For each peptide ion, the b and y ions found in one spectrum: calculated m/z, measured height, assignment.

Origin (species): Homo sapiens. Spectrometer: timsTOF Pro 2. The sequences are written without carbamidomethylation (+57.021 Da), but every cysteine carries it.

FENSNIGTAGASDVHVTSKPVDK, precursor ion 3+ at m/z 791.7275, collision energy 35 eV
391.161 / 0.695 b3+
458.261 / 0.724 y4+
478.193 / 0.626 b4+
586.356 / 0.718 y5+
592.236 / 0.425 b5+
673.388 / 0.310 y6+
705.320 / 0.712 b6+
755.897 / 0.948 y15++
774.436 / 0.379 y7+
806.420 / 0.586 y16++
834.931 / 0.948 y17++
873.504 / 0.833 y8+
948.495 / 1.000 y19++
1010.563 / 0.776 y9+
1049.032 / 0.529 y21++
1056.521 / 0.707 b21++
1439.749 / 0.201 y14+

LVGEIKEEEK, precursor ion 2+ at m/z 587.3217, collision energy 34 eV
270.181 / 0.175 b3+
276.155 / 0.109 y2+
399.224 / 0.136 b4+
405.198 / 0.142 y3+
512.308 / 0.067 b5+
534.241 / 0.311 y4+
640.403 / 0.067 b6+
662.336 / 0.221 y5+
769.445 / 0.056 b7+
775.420 / 0.226 y6+
898.488 / 0.110 b8+
904.462 / 0.122 y7+
961.484 / 1.000 y8+
1027.531 / 0.139 b9+
1060.552 / 0.070 y9+

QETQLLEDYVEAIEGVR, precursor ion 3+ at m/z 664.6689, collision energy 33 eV
331.209 / 0.354 y3+
460.251 / 0.731 y4+
487.215 / 1.000 b4+
573.336 / 0.517 y5+
600.299 / 0.239 b5+
644.373 / 0.205 y6+
713.383 / 0.411 b6+
773.415 / 0.701 y7+
842.425 / 0.284 b7+
872.484 / 0.674 y8+
957.452 / 0.595 b8+
1035.547 / 0.166 y9+
1120.516 / 0.305 b9+
1150.574 / 0.181 y10+
1219.584 / 0.027 b10+

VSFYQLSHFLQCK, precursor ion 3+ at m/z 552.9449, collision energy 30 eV
307.143 / 0.736 y2+
416.710 / 0.668 y6++
435.202 / 0.245 y3+
516.768 / 0.374 y8++
548.286 / 0.540 y4+
580.798 / 0.547 y9++
662.329 / 0.445 y10++
695.354 / 0.702 y5+
735.864 / 0.562 y11++
779.380 / 1.000 y12++
832.413 / 0.170 y6+
919.445 / 0.445 y7+
1032.530 / 0.238 y8+
1160.588 / 0.200 y9+

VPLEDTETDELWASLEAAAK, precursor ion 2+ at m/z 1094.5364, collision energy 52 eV
289.187 / 0.539 y3+
310.213 / 0.563 b3+
439.255 / 0.946 b4+
489.267 / 1.000 y5+
554.282 / 0.533 b5+
602.351 / 0.335 y6+
655.330 / 0.329 b6+
689.383 / 0.431 y7+
760.420 / 0.557 y8+
784.372 / 0.395 b7+
946.499 / 0.455 y9+
1129.490 / 0.413 b10+
1242.574 / 0.611 b11+

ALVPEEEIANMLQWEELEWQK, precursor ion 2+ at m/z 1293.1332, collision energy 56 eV
275.171 / 1.000 y2+
590.293 / 0.809 y4+
768.377 / 0.635 b7+
832.420 / 0.557 y6+
881.461 / 0.574 b8+
1147.542 / 0.617 y8+
1275.600 / 0.417 y9+

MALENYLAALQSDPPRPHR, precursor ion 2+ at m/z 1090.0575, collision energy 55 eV
409.231 / 0.379 y3+
722.318 / 0.571 b6+
759.437 / 1.000 y6+
906.439 / 0.054 b8+
977.476 / 0.478 b9+
1089.555 / 0.571 y9+
1090.560 / 0.517 b10+

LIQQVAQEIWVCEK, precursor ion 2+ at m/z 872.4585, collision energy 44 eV
355.234 / 0.731 b3+
436.186 / 1.000 y3+
483.293 / 0.597 b4+
535.254 / 0.575 y4+
582.361 / 0.473 b5+
653.398 / 0.468 b6+
721.334 / 0.323 y5+
781.457 / 0.274 b7+
834.418 / 0.274 y6+
910.499 / 0.575 b8+
963.460 / 0.468 y7+
1023.583 / 0.177 b9+
1091.519 / 0.693 y8+
1162.556 / 0.764 y9+
1261.625 / 0.280 y10+
1389.683 / 0.258 y11+
1517.742 / 0.425 y12+

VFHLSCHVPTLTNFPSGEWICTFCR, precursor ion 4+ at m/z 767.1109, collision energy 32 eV
490.742 / 0.618 b8++
583.266 / 0.461 y4+
584.319 / 0.323 b5+
706.808 / 0.287 y11++
743.296 / 1.000 y5+
753.880 / 0.712 b13++
780.342 / 0.425 y12++
827.414 / 0.429 b14++
837.364 / 0.331 y13++
856.380 / 0.228 y6+
881.409 / 0.394 b7+
919.456 / 0.287 b16++
980.477 / 0.390 b8+
1012.488 / 0.480 b18++
1042.460 / 0.409 y7+
1043.480 / 0.295 y17++
1105.528 / 0.472 b19++
1171.502 / 0.240 y8+
1228.524 / 0.071 y9+
1315.556 / 0.201 y10+
1559.677 / 0.287 y12+

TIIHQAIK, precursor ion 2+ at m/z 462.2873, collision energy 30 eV
215.139 / 0.392 b2+
459.293 / 0.970 y4+
593.341 / 1.000 b5+
596.352 / 0.705 y5+
664.378 / 0.548 b6+
709.436 / 0.783 y6+
822.520 / 0.446 y7+